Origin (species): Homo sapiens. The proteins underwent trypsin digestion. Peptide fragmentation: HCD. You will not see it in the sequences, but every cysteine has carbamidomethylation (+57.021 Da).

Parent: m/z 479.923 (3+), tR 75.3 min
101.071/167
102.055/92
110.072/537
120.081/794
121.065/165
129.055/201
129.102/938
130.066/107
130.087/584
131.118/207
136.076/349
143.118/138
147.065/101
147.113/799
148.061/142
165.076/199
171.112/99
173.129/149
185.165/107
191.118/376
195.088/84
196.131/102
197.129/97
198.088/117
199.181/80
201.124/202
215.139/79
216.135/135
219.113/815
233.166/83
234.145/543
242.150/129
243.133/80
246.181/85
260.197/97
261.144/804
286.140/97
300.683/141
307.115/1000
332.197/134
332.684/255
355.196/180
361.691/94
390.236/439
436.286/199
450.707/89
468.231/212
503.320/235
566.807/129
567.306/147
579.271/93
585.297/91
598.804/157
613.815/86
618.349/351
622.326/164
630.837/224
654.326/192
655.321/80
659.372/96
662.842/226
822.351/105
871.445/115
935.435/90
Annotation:
| m/z | ion |
|---|---|
| 147.113 | y(1)+ |
| 234.145 | y(2)+ |
| 390.236 | y(4)+ |
| 503.320 | y(5)+ |
| 618.349 | y(6)+ |
| 598.804 | y(10)++ |
| 662.842 | y(11)++ |
| 242.150 | b(2)+ |
| 935.435 | b(7)+ |
| 468.231 | b(7)++ |
| 129.102 | y(1)-H2O+ |
| 130.087 | y(1)-NH3+ |
| 216.135 | y(2)-H2O+ |
| 566.807 | y(10)-CH4SO++ |
| 630.837 | y(11)-CH4SO++ |
| 654.326 | y(11)-NH3++ |
| 191.118 | b(3)-NH3++ |
| 871.445 | b(7)-CH4SO+ |
| 286.140 | int DIG |
| 579.271 | int QRM[Oxidation]F |
| 101.071 | immonium Q |
| 120.081 | immonium F |
| 567.306 | y(10)-CH4SO++ M+1 |
Suggested sequence: LQRM[Oxidation]FQDIGVSK
Assignment confidence: secure, 99%
Chemical formula: C62H104N18O19S; Calculated mass: 1436.7446 Da; Species: Homo sapiens; Measured neutral mass: 1436.747 Da; Order taken from the database: R3-Q6, G9-V10